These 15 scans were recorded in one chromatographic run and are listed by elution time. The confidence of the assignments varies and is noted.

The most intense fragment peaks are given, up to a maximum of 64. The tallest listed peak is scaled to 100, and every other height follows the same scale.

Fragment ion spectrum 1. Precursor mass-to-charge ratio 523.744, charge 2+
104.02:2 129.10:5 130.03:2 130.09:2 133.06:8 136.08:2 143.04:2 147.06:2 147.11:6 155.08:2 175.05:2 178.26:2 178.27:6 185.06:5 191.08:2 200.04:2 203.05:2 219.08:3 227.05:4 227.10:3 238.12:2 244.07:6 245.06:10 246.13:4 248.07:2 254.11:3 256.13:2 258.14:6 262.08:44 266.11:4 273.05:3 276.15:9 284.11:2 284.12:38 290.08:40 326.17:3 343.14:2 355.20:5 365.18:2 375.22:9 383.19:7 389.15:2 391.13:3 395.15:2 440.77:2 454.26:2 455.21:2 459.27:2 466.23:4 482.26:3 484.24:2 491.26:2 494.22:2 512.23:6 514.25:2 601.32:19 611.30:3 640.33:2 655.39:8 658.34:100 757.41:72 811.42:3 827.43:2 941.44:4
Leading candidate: unknown

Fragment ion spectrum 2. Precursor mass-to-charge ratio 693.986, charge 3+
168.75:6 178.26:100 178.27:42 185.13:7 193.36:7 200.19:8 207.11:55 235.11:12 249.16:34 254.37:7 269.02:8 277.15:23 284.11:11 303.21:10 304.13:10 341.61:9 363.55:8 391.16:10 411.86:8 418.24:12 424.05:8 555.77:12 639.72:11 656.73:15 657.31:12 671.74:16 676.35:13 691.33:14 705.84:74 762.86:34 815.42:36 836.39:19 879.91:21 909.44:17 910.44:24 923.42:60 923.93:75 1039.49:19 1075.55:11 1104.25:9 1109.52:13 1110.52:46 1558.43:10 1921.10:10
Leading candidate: AYSSFNPAMSNPNR[Methyl]PPC[Carbamidomethyl]R
Chance of being right: 30%
Could also be: nothing close
Assignments: [(923.93, "y16++ iso1"), (705.84, "y12++"), (923.42, "y16++"), (207.11, "a2"), (762.86, "y13++"), (879.91, "y15++"), (836.39, "y14++"), (657.31, "y11++"), (235.11, "b2"), (304.13, "b3-H2O"), (391.16, "b4-H2O")]

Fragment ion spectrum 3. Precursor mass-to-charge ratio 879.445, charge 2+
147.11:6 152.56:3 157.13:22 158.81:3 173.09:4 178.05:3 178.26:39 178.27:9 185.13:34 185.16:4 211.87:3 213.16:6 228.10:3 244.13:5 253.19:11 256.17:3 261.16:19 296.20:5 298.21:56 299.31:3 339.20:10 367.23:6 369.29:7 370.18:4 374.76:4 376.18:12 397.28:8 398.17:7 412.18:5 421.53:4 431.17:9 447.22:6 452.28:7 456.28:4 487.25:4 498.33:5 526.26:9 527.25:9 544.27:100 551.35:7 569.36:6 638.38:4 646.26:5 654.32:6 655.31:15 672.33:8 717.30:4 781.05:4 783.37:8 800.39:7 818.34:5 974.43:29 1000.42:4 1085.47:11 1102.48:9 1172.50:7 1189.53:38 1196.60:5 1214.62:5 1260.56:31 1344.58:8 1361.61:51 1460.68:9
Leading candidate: ALLVTASQC[Propionamide]QQPADNK
Chance of being right: 90%
Could also be: nothing close
Molecular formula: C73H124N22O26S | Intensity explained: 80% | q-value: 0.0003
Assignments: [(544.27, "y5"), (298.21, "b3"), (1361.61, "y12"), (1189.53, "y10"), (185.13, "b2"), (1260.56, "y11"), (974.43, "y8"), (157.13, "a2"), (261.16, "y2"), (655.31, "y6-NH3"), (376.18, "y3"), (1085.47, "y9-NH3"), (1102.48, "y9"), (431.17, "internal QC[Propionamide]Q"), (526.26, "y5-H2O"), (527.25, "y5-NH3"), (1460.68, "y13"), (783.37, "y7-NH3"), (672.33, "y6"), (1344.58, "y12-NH3"), (397.28, "b4"), (1172.50, "y10-NH3"), (800.39, "y7"), (551.35, "b6-H2O"), (369.29, "a4"), (398.17, "internal PADN"), (213.16, "internal LV"), (654.32, "y6-H2O"), (147.11, "y1"), (447.22, "y4"), (569.36, "b6"), (244.13, "y2-NH3"), (498.33, "b5"), (412.18, "internal QPAD"), (1214.62, "b11"), (1196.60, "b11-H2O"), (185.16, "internal LV-CO"), (173.09, "internal TA"), (638.38, "b7-H2O")]

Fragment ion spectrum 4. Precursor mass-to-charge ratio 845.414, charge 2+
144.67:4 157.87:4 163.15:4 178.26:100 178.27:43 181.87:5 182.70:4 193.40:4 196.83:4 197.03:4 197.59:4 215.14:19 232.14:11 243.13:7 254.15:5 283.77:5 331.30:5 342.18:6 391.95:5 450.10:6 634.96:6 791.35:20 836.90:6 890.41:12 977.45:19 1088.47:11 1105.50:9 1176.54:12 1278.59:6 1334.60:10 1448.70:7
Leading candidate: not identified

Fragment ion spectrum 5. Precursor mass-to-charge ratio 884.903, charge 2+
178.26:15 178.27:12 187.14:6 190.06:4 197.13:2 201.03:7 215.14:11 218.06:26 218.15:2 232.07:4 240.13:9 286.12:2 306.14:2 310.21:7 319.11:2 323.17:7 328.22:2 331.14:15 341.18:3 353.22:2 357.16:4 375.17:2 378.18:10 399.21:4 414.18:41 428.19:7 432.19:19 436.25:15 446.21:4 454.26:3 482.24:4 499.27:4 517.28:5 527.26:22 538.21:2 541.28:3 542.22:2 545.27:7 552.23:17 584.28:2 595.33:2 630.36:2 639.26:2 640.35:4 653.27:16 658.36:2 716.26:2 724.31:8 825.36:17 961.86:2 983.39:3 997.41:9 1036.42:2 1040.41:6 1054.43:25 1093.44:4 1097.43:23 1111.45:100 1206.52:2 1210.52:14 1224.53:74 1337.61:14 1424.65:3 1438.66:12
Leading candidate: GC[Carbamidomethyl]ITIIGGGDTATC[Propionamide]C[Carbamidomethyl]AK
Chance of being right: 90%
Could also be: nothing close
Molecular formula: C70H121N21O26S3 | Intensity explained: 75% | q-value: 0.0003
Assignments: [(1111.45, "y11"), (1224.53, "y12"), (414.18, "b4-H2O"), (218.06, "b2"), (1054.43, "y10"), (527.26, "b5-H2O"), (432.19, "b4"), (825.36, "y7"), (552.23, "y4"), (653.27, "y5"), (331.14, "b3"), (1337.61, "y13"), (1438.66, "y14"), (215.14, "internal IT"), (378.18, "y3"), (997.41, "y9"), (724.31, "y6"), (545.27, "b5"), (310.21, "internal ITI-H2O"), (187.14, "internal IT-CO"), (517.28, "a5"), (1093.44, "y11-H2O"), (232.07, "internal C[Carbamidomethyl]A"), (640.35, "b6-H2O"), (190.06, "a2"), (357.16, "internal C[Carbamidomethyl]IT-H2O"), (218.15, "y2"), (328.22, "internal ITI"), (375.17, "internal C[Carbamidomethyl]IT"), (658.36, "b6"), (1036.42, "y10-H2O"), (197.13, "internal IT-H2O"), (1206.52, "y12-H2O"), (630.36, "a6")]

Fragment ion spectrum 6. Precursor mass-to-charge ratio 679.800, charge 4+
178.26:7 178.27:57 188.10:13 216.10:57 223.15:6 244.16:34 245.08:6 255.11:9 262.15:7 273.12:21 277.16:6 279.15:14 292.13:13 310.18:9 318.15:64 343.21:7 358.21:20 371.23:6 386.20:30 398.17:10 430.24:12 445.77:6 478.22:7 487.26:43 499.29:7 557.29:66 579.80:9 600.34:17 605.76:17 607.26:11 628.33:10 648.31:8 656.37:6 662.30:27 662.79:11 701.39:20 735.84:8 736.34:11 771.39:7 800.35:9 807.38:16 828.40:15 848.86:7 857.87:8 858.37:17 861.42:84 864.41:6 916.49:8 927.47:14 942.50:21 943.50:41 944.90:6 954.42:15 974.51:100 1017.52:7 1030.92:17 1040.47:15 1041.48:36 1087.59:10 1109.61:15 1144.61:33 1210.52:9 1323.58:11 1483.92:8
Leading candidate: YKDSAQRDDMIFED[Methyl]C[Carbamidomethyl]GDVPSEPK
Chance of being right: 35%
Could also be: nothing close
Assignments: [(557.29, "y5"), (244.16, "y2"), (386.20, "y7++"), (662.30, "b11++"), (605.76, "b10++"), (1030.92, "b17++"), (828.40, "y8"), (279.15, "y5++"), (736.34, "b12++ iso1"), (1323.58, "b11"), (1210.52, "b10"), (800.35, "b13++"), (735.84, "b12++"), (771.39, "y7"), (656.37, "y6"), (944.90, "b15++")]

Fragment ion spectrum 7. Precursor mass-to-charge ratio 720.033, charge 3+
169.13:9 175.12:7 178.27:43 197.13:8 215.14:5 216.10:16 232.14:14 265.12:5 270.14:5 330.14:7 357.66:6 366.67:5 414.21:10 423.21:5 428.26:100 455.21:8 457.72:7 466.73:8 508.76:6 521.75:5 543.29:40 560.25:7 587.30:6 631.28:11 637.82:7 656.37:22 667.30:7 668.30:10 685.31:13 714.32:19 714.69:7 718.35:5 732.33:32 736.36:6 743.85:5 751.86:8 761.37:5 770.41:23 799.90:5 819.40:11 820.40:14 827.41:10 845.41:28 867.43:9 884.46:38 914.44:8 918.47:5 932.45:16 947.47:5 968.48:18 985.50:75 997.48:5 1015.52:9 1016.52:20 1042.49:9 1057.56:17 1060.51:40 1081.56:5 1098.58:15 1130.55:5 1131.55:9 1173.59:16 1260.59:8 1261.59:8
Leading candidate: unassigned

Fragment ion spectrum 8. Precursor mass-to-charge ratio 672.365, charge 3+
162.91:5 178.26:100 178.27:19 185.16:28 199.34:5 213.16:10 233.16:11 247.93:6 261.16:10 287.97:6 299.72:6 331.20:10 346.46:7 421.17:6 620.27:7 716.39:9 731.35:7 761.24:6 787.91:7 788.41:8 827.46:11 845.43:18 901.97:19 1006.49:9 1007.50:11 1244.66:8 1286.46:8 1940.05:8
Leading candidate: LVIN[Deamidated]GSPITIFQERDPSK
Chance of being right: 85%
Could also be: nothing close
Molecular formula: C90H147N23O29 | Intensity explained: 32%
Assignments: [(185.16, "a2"), (901.97, "y16++"), (845.43, "y15++"), (331.20, "y3"), (213.16, "b2"), (1006.49, "y8"), (788.41, "y14++ iso1"), (787.91, "y14++"), (731.35, "y6")]

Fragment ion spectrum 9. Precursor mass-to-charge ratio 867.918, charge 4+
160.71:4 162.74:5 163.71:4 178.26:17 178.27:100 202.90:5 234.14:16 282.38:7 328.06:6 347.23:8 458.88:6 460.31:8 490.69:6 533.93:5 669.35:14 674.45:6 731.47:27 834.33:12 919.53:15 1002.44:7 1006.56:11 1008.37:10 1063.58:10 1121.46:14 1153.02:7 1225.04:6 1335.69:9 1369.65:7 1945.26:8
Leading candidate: KEAESC[Carbamidomethyl]DWLQ[Deamidated]GFQLTHSLGGGTGSGMGTLLLSK with an M+2 precursor
Chance of being right: 40%
Could also be: KEAESC[Carbamidomethyl]DWLQGFQ[Deamidated]LTHSLGGGTGSGMGTLLLSK with an M+2 precursor (confidence 40%); KEAESC[Carbamidomethyl]DWLQGFQLTHSLGGGTGSGMGTLLLSK with an M+3 precursor (confidence 10%)
The 1 Da shift has two readings: isotope or deamidation.
Assignments for the first candidate: [(731.47, "y7"), (234.14, "y2"), (919.53, "y9"), (1006.56, "y10"), (1063.58, "y11"), (1335.69, "y15"), (460.31, "y4"), (347.23, "y3"), (674.45, "y6")]

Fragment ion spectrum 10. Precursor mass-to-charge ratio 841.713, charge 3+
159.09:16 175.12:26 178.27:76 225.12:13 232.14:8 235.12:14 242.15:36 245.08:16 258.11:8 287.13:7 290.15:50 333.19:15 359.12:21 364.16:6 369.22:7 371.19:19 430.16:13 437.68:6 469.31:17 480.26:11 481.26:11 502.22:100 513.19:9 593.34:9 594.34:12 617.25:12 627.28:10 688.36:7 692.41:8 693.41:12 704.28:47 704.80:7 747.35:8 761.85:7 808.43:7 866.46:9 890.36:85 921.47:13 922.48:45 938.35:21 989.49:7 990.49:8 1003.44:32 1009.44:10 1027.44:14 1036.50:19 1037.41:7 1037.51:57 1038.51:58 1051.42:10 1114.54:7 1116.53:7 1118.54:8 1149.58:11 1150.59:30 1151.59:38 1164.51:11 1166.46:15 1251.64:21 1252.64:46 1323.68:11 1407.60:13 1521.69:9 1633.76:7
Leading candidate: unidentified

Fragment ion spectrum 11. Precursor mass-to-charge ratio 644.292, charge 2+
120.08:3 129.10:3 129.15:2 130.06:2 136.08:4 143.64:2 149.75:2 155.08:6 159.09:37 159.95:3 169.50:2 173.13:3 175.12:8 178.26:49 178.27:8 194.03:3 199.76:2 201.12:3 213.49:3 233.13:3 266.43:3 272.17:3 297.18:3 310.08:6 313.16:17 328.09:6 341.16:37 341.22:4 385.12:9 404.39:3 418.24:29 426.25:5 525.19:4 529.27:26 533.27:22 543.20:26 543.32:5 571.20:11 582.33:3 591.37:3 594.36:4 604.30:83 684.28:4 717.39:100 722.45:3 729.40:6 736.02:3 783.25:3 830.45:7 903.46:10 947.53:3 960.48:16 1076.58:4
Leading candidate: C[Pyro-carbamidomethyl]SPGWLADGSVR
Chance of being right: 75%
Could also be: nothing close
Assignments: [(717.39, "y7"), (604.30, "y6"), (159.09, "imm. W"), (341.16, "internal PGW"), (418.24, "y4"), (543.20, "a5"), (529.27, "y10++"), (533.27, "y5"), (960.48, "y9"), (571.20, "b5"), (903.46, "y8"), (385.12, "b4"), (175.12, "y1"), (328.09, "b3"), (310.08, "b3-H2O"), (155.08, "internal PG"), (684.28, "b6")]

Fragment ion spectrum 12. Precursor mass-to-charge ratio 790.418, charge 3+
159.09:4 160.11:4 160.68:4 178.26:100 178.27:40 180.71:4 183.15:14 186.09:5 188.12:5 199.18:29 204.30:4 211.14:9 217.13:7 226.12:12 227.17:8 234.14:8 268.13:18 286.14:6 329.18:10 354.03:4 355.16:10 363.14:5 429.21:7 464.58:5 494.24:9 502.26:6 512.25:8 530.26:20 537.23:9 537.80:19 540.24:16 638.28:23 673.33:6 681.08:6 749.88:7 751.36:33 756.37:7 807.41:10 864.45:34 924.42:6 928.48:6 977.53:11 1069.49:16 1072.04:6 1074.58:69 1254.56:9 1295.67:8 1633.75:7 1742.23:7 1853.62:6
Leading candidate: IIPSTPFPQEGQPLILTC[Carbamidomethyl]E[Methyl]SK
Chance of being right: 40%
Could also be: nothing close
Assignments: [(1074.58, "y9"), (864.45, "y7"), (751.36, "y6"), (199.18, "a2"), (638.28, "y5"), (530.26, "internal PSTPF"), (537.80, "y9++"), (268.13, "internal PST-H2O"), (540.24, "internal PQEGQ"), (183.15, "internal IP-CO"), (226.12, "internal PQ"), (977.53, "y8"), (807.41, "y14++"), (355.16, "internal PQE"), (211.14, "internal IP"), (537.23, "y4"), (227.17, "b2"), (234.14, "y2"), (1295.67, "b12"), (749.88, "y13-H2O++"), (1072.04, "y19++"), (286.14, "internal PST"), (186.09, "internal GQ")]

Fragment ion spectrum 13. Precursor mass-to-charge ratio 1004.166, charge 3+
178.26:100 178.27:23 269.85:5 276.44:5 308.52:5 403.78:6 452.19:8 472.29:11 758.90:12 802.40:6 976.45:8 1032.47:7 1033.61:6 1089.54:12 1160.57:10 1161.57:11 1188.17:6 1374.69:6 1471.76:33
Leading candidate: ADHQPLTEASYVNLPTIALC[Propionamide]NTDSPLR
Chance of being right: 40%
Could also be: nothing close
Assignments: [(1471.76, "y13"), (1089.54, "y9"), (1161.57, "y10 iso1"), (472.29, "y4"), (1160.57, "y10"), (976.45, "y8"), (452.19, "b4"), (1032.47, "b10-H2O"), (1374.69, "y12"), (802.40, "y7")]

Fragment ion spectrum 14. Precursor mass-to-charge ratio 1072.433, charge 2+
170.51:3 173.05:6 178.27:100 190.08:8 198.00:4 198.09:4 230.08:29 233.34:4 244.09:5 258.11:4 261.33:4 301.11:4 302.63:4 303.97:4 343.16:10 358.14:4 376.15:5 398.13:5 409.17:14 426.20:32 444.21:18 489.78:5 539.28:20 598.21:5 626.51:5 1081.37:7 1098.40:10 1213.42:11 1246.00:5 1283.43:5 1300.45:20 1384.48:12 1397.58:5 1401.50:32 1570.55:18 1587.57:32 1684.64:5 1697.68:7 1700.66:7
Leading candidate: DNLTLWTSDQQDEEAGEGN with a sodium ion in place of a proton (+21.982 Da); the site is not settled
Chance of being right: 90%
Could also be: nothing close
Assignments: [(1587.57, "y14"), (426.20, "b4-H2O"), (1401.50, "y13"), (230.08, "b2"), (1300.45, "y12"), (539.28, "b5-H2O"), (444.21, "b4"), (1570.55, "y14-NH3"), (1384.48, "y13-NH3"), (1213.42, "y11"), (1098.40, "y10"), (343.16, "b3"), (190.08, "y2"), (1081.37, "y10-NH3"), (1697.68, "b14"), (1700.66, "y15"), (173.05, "y2-NH3"), (1283.43, "y12-NH3"), (598.21, "y6"), (244.09, "internal DQ"), (376.15, "y4"), (258.11, "internal AGE"), (358.14, "y4-H2O"), (301.11, "y3-H2O")]

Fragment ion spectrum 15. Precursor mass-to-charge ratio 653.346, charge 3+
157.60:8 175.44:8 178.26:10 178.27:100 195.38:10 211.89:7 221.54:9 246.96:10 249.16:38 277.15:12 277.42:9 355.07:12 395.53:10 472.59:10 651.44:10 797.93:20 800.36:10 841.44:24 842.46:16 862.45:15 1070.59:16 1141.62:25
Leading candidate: YISPDQLADLYK[Carbamidomethyl]SFIK
Chance of being right: 35%
Could also be: nothing close
Assignments: [(249.16, "a2"), (1141.62, "y9"), (841.44, "y14++"), (797.93, "y13++"), (1070.59, "y8"), (277.15, "b2")]

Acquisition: Experimental condition: organism: Papio (baboon). Proteolysis was carried out with trypsin. Precursors were fragmented using HCD; instrument: Orbitrap Fusion Lumos.